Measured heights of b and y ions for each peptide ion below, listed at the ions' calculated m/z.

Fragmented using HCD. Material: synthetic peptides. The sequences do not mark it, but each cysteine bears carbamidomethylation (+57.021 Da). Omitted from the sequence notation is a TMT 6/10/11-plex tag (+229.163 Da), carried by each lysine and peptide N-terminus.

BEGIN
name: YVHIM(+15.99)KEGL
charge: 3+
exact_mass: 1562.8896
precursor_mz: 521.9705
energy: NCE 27
#M/Z,relative abundance,ion
132.10,2,y1
189.12,2,y2
315.18,100,b3²⁺
318.17,2,y3
371.73,38,b4²⁺
393.23,4,b1
411.73,8,y5²⁺
445.24,37,b5²⁺
468.28,47,y6²⁺
492.30,37,b2
536.80,7,y7²⁺
623.87,2,b6²⁺
629.36,79,b3
675.42,28,y4
742.44,3,b4
822.46,25,y5
935.54,6,y6
END

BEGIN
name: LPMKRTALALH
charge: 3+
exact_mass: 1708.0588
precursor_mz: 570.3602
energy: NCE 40
#M/Z,relative abundance,ion
156.08,100,y1
269.16,6,y2
340.20,2,y3
343.25,15,b1
464.81,1,b4²⁺
571.35,2,b3
593.38,3,b6²⁺
628.90,9,b7²⁺
683.91,6,y10²⁺
685.44,17,b8²⁺
720.96,13,b9²⁺
1256.79,2,b7
1369.88,3,b8
END

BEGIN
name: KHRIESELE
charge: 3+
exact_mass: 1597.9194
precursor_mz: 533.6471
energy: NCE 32
#M/Z,relative abundance,ion
148.06,33,y1
261.14,13,y2
294.22,2,b1²⁺
362.75,1,b2²⁺
440.80,3,b3²⁺
561.86,6,b5²⁺
605.38,4,b6²⁺
669.90,100,b7²⁺
726.44,32,b8²⁺
1012.51,1,y8
END

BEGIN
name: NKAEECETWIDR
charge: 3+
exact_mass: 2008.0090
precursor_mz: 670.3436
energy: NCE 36
#M/Z,relative abundance,ion
175.12,100,y1
290.15,6,y2
344.21,10,b1
351.24,12,b2²⁺
386.76,9,b3²⁺
403.23,4,y3
451.28,26,b4²⁺
515.80,23,b5²⁺
589.31,8,y4
595.82,14,b6²⁺
660.34,37,b7²⁺
690.36,21,y5
701.47,2,b2
710.86,50,b8²⁺
803.90,11,b9²⁺
819.40,7,y6
833.41,8,y11²⁺
860.44,4,b10²⁺
901.55,3,b4
917.96,38,b11²⁺
979.43,13,y7
1030.59,2,b5
1108.47,13,y8
1237.52,6,y9
1308.55,9,y10
1319.67,2,b7
1420.71,2,b8
END

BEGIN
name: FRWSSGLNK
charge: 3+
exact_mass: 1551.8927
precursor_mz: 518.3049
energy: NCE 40
#M/Z,relative abundance,ion
267.17,26,b2²⁺
360.21,3,b3²⁺
376.28,60,y1
377.24,10,b1
403.73,3,b4²⁺
447.25,3,b5²⁺
475.76,22,b6²⁺
490.32,100,y2
532.30,8,b7²⁺
533.34,8,b2
588.84,3,y8²⁺
589.32,23,b8²⁺
603.40,17,y3
660.42,31,y4
747.46,27,y5
834.49,18,y6
893.48,3,b5
950.50,14,b6
1020.57,14,y7
1063.59,8,b7
1177.63,9,b8
END

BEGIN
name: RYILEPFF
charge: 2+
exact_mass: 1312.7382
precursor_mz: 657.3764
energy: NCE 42
#M/Z,relative abundance,ion
166.09,26,y1
313.15,46,y2
386.27,40,b1
388.26,39,b4²⁺
410.21,15,y3
452.78,92,b5²⁺
501.30,100,b6²⁺
549.33,19,b2
574.84,4,b7²⁺
662.42,32,b3
775.50,26,b4
904.55,47,b5
1148.67,2,b7
END

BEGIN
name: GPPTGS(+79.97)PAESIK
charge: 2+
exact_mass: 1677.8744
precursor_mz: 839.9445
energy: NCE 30
#M/Z,relative abundance,ion
287.19,44,b1
376.28,59,y1
384.24,14,b2
489.36,12,y2
576.39,33,y3
582.34,11,b4
639.37,9,b5
696.85,24,y11²⁺
705.43,11,y4
776.47,4,y5
806.36,3,b6
873.52,100,y6
1103.50,4,b9
1392.70,3,y11
END

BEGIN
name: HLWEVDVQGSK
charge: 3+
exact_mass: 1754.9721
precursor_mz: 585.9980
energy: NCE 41
#M/Z,relative abundance,ion
184.12,1,b1²⁺
232.16,5,y2²⁺
240.66,2,b2²⁺
324.70,2,y4²⁺
333.70,36,b3²⁺
367.23,80,b1
376.28,33,y1
398.22,62,b4²⁺
447.76,6,b5²⁺
463.31,27,y2
480.31,95,b2
505.27,15,b6²⁺
520.33,100,y3
648.39,36,y4
666.39,40,b3
747.46,7,y5
795.44,44,b4
862.48,7,y6
894.50,6,b5
961.55,1,y7
1009.53,32,b6
1108.60,1,b7
END

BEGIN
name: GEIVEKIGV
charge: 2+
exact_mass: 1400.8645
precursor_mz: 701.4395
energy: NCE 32
#M/Z,relative abundance,ion
287.19,10,b1
288.19,1,y3
416.23,37,b2
529.32,22,b3
557.85,75,b6²⁺
558.35,25,y8²⁺
614.39,100,b7²⁺
628.39,20,b4
642.90,40,b8²⁺
645.45,21,y4
757.43,20,b5
774.49,16,y5
873.56,12,y6
986.64,10,y7
END

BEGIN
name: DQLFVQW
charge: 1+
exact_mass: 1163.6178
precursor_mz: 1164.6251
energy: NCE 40
#M/Z,relative abundance,ion
205.10,1,y1
345.20,59,b1
473.26,100,b2
586.34,73,b3
733.41,47,b4
832.48,8,b5
960.54,2,b6
END

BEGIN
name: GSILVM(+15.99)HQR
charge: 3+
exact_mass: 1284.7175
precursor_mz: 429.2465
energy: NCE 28
#M/Z,relative abundance,ion
175.12,13,y1
220.62,13,y3²⁺
294.14,15,y4²⁺
303.18,17,y2
343.67,14,y5²⁺
374.22,15,b2
400.22,5,y6²⁺
440.24,46,y3
487.31,100,b3
587.27,40,y4
600.39,93,b4
686.34,20,y5
699.46,23,b5
799.42,2,y6
846.50,5,b6
END

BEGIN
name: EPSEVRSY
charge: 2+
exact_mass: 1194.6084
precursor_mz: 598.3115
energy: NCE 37
#M/Z,relative abundance,ion
182.08,14,y1
269.11,15,y2
359.21,57,b1
419.21,3,y7²⁺
425.21,5,y3
456.27,2,b2
464.26,28,b6²⁺
507.77,15,b7²⁺
524.28,69,y4
543.30,14,b3
653.33,2,y5
672.34,96,b4
740.36,3,y6
771.41,24,b5
837.41,100,y7
END

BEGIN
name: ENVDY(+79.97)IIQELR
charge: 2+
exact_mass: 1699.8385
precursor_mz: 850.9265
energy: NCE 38
#M/Z,relative abundance,ion
175.12,87,y1
288.20,100,y2
359.21,57,b1
417.25,27,y3
473.26,43,b2
545.30,21,y4
572.32,23,b3
658.39,13,y5
687.35,95,b4
771.47,8,y6
930.38,55,b5
1014.50,41,y7
1043.46,48,b6
1129.53,14,y8
1156.55,23,b7
1228.60,11,y9
1284.61,9,b8
1342.64,15,y10
1413.65,9,b9
1526.73,12,b10
END